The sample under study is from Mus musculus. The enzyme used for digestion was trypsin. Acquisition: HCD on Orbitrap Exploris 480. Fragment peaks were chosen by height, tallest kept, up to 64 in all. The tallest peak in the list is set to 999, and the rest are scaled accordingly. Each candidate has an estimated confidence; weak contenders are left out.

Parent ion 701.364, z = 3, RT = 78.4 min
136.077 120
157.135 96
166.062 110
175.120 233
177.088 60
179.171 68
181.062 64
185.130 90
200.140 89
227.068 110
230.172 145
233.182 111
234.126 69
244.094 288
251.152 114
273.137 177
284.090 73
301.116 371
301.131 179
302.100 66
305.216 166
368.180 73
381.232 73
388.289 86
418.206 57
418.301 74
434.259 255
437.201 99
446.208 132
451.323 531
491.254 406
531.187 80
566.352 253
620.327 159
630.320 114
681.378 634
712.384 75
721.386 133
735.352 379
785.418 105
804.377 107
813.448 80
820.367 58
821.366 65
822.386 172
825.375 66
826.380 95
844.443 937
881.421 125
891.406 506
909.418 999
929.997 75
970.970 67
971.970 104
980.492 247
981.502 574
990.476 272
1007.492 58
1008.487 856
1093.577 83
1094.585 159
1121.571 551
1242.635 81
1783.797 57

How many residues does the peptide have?
13 residues in total.

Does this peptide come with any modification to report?
Yes. Modification entry: a TMTpro tag on the N-terminus and a TMTpro tag on K13.

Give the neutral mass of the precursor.
In daltons, 2101.070, from (m/z − 1.00728) × 3.

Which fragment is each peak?
136.077 imm(Y) | 251.152 internal IH | 273.137 internal HY-CO | 284.090 internal GED-H2O | 301.131 internal HY | 302.100 internal GED | 305.216 whole tag | 434.259 b1 | 451.323 y1 | 491.254 y5^2 | 531.187 internal HYDD | 566.352 y2 | 620.327 b3 | 681.378 y3 | 735.352 b4 | 804.377 b5-H2O | 822.386 b5 | 826.380 b12^2 | 844.443 y4 | 881.421 a6 | 891.406 b6-H2O | 909.418 b6 | 980.492 a7 | 981.502 y5 | 990.476 b7-H2O | 1008.487 b7 | 1093.577 a8 | 1094.585 y6 | 1121.571 b8

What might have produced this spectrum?
(tmtpro)-EGEDSSVIHYDDK(tmtpro), very high

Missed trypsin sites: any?
The peptide contains none.